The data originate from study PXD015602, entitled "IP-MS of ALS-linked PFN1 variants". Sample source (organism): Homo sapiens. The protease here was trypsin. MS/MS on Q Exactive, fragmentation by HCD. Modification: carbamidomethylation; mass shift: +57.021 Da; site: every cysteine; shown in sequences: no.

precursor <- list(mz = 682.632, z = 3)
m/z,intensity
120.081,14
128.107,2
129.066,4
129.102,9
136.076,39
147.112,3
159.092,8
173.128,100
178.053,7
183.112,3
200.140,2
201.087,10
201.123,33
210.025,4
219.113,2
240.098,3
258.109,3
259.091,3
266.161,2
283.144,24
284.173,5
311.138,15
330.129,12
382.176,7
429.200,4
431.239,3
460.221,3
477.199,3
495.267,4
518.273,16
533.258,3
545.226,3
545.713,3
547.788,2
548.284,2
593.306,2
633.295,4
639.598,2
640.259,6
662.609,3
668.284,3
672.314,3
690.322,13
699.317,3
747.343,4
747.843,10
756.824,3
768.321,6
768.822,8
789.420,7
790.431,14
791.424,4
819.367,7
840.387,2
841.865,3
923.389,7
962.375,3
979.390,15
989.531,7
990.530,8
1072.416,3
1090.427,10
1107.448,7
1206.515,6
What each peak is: 147.11 [y1], 284.17 [y2], 431.24 [y3], 518.27 [y4], 633.30 [y5], 690.32 [y6], 819.37 [y7], 979.39 [y8], 1107.45 [y9], 1206.52 [y10], 668.28 [y11^2+], 768.32 [y13^2+], 841.87 [y14^2+], 923.39 [y15^2+], 201.12 [b2], 840.39 [b7], 129.10 [y1-18], 266.16 [y2-18], 672.31 [y6-18], 962.38 [y8-17], 1090.43 [y9-17], 545.23 [y9-18^2+], 545.71 [y9-17^2+], 183.11 [b2-18], 173.13 [a2], 201.09 [int. AE], 219.11 [int. FA], 259.09 [int. EE], 283.14 [int. YF-28], 311.14 [int. YF], 330.13 [int. AEE], 382.18 [int. YFA], 429.20 [int. AEEV], 477.20 [int. FAEE], 120.08 [imm(F)], 136.08 [imm(Y)], 768.82 [y13^2+ 13C]
Likeliest peptide: TVYFAEEVQCEGN(deam)SFHK
Est. probability: 0.99
Elemental formula: C90H128N22O31S; Calculated monoisotopic mass: 2044.8837 Da; Bonds covered: 14 of 16; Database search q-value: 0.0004